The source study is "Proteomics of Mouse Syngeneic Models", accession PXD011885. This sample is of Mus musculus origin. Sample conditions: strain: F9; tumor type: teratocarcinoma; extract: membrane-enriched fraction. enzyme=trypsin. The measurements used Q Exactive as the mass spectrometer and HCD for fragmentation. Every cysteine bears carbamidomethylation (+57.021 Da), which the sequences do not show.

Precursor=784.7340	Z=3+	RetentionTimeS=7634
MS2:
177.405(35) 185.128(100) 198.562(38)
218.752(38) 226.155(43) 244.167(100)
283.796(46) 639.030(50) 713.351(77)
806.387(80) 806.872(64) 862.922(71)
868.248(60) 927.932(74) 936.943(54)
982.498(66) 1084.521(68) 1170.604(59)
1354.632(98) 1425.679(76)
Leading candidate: LAGGSLELWAGSVEHSFGYFPK
Match confidence: fairly confident
Modified residues: none
Molecular formula: C111H158N26O31
Precursor mass error: +9.1 ppm
Matched intensity: 55%
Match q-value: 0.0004
Source protein: Transport and Golgi organization protein 1 homolog (Mia3, Q8BI84)
Protein positions: 78-99
Species: Mus musculus
Order taken from the database: L1-A2, G3-E7, G11-F20, P21-K22
Ions assigned: y2+ = 244.167; b2+ = 185.128; y12+ = 1354.632; y14++ = 806.387; y13++ = 713.351; y13+ = 1425.679; y15++ = 862.922; y20++ = 1084.521; y2-H2O+ = 226.155